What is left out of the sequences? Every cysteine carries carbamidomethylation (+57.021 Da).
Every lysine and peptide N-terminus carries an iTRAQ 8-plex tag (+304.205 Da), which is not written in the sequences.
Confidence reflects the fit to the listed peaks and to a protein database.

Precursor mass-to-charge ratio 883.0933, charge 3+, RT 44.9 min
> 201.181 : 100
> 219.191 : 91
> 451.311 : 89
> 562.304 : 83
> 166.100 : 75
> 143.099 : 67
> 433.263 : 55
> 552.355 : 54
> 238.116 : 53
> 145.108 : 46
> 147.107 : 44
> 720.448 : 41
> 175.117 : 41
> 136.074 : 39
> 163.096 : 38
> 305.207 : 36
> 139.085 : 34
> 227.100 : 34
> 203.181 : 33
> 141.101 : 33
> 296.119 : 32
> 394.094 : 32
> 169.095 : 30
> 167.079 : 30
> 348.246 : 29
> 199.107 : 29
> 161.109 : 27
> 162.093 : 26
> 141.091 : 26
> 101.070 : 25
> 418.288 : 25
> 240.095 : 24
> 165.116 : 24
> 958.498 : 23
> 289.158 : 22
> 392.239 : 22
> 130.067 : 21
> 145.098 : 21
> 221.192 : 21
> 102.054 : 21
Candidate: QEPEGLNEDFAPES[Phospho]PATK
Confidence in the match: strong, 90%
Close rivals: none found
Modified residues: phosphorylation on S14 | Monoisotopic mass: 2646.2676 Da | Mass error: -3.6 ppm | Intensity explained: 29% | Backbone bonds with an ion: 6 of 17 | Precursor neutral mass: 2646.258 Da
Ions assigned:
> 201.181 : 100 ?
> 219.191 : 91 ?
> 451.311 : 89 y1
> 562.304 : 83 b2
> 166.100 : 75 ?
> 143.099 : 67 ?
> 433.263 : 55 b1
> 552.355 : 54 y2
> 238.116 : 53 ?
> 145.108 : 46 ?
> 147.107 : 44 ?
> 720.448 : 41 y4
> 175.117 : 41 ?
> 136.074 : 39 ?
> 163.096 : 38 ?
> 305.207 : 36 whole tag
> 139.085 : 34 ?
> 227.100 : 34 ?
> 203.181 : 33 ?
> 141.101 : 33 ?
> 296.119 : 32 ?
> 394.094 : 32 PES[Phospho] internal
> 169.095 : 30 ?
> 167.079 : 30 ?
> 348.246 : 29 ?
> 199.107 : 29 ?
> 161.109 : 27 ?
> 162.093 : 26 ?
> 141.091 : 26 ?
> 101.070 : 25 imm. Q
> 418.288 : 25 ?
> 240.095 : 24 ?
> 165.116 : 24 ?
> 958.498 : 23 b6
> 289.158 : 22 ?
> 392.239 : 22 ?
> 130.067 : 21 ?
> 145.098 : 21 ?
> 221.192 : 21 ?
> 102.054 : 21 imm. E

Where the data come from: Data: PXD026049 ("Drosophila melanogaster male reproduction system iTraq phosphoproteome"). Organism(s): Drosophila melanogaster. The sample: material: male reproductive system (testis, accessory gland, ejaculatory duct, ejaculatory bulb); extract: TiO2 phosphopeptide enrichment; mixed conditions: Wolbachia wMel-infected and uninfected males, 3 replicates each. Proteins were proteolysed with trypsin. Instrument = Q Exactive HF; fragmentation = HCD.